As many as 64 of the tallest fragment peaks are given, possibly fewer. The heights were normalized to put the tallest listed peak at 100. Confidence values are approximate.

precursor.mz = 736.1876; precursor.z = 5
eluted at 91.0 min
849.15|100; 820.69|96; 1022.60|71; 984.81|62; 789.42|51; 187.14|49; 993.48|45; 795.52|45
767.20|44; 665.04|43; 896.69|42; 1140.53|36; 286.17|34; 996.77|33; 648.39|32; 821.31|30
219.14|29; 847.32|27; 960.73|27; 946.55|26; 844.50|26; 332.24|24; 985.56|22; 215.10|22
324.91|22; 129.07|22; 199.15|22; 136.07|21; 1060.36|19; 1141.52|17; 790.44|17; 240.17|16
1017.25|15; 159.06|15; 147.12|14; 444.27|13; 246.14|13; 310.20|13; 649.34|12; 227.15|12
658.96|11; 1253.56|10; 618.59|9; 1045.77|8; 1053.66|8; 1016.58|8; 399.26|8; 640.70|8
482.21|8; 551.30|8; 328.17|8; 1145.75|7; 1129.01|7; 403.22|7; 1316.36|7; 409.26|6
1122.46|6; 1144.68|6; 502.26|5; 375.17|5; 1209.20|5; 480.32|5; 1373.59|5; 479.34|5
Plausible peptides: {"GDILTLLNSTNKDWWKVEVNDRQGFVPAAYVK": 0.98}
Modifications: none; Theoretical neutral mass: 3675.9049 Da; Error: -0.9 ppm; Bond coverage: 16 of 31; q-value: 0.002; Neutral mass: 3675.902 Da
Ions assigned:
| m/z | ion |
|---|---|
| 129.07 | y1-H2O |
| 136.07 | Imm-Y |
| 147.12 | y1 |
| 159.06 | Imm-W |
| 246.14 | y2 |
| 286.17 | b3 |
| 324.91 | y6++ |
| 399.26 | b4 |
| 409.26 | y3 |
| 480.32 | y4 |
| 482.21 | b5-H2O |
| 551.30 | y5 |
| 618.59 | y11++ |
| 640.70 | y17+++ |
| 648.39 | y6 |
| 649.34 | y6 iso1 |
| 847.32 | y15++ |
| 896.69 | y16++ |
| 946.55 | y24+++ |
| 960.73 | y17++ |
| 984.81 | y25+++ |
| 993.48 | b17++ |
| 1022.60 | y26+++ |
| 1053.66 | y18++ |
| 1144.68 | b30+++ |
| 1253.56 | b12-NH3 |
| 1316.36 | y22-H2O++ |

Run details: The sample derives from Mus musculus. Sample details: strain: TX1072 female embryonic stem cell line or derived clone; material: embryonic stem cell nuclear extract; extract: anti-FLAG immunoprecipitation, on-bead digest. Proteins were subjected to digestion with trypsin. The mass spectrometer used was Orbitrap Fusion, with HCD as the fragmentation method. MS2 resolution: low (0.5 m/z tolerance).